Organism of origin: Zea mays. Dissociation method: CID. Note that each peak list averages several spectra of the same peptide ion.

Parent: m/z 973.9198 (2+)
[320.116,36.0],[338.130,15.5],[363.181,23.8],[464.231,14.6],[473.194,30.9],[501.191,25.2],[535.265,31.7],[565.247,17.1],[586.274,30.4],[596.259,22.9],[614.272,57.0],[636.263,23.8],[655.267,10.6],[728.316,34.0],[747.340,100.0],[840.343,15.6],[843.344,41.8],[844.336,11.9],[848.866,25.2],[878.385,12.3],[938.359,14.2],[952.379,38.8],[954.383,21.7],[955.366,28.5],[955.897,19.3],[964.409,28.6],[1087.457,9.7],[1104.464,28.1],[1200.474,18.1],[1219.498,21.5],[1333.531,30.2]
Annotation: y3 (363.181), y4 (464.231), y5 (535.265), y7 (747.340), y8 (878.385), y10 (1104.464), y11 (1219.498), y12 (1333.531), y15^2 (848.866), b3 (338.130), b4 (501.191), b5 (614.272), b6 (728.316), b7 (843.344), b10 (1200.474), y10-17 (1087.457), y15-17^2 (840.343), b3-18 (320.116), b5-18 (596.259), b8-18 (954.383), b8-17 (955.366), a4 (473.194), a5 (586.274), b7 M+1 (844.336)
Top hit: YSSYLNDEPMPDATSEK, 98%
Modifications: none
Elemental formula: C83H123N19O33S
Calculated monoisotopic mass: 1945.8251 Da
Bonds covered: 11 of 16
Stretches of unproven order: Y1-S2, E8-P9, P11-D12, S15-K17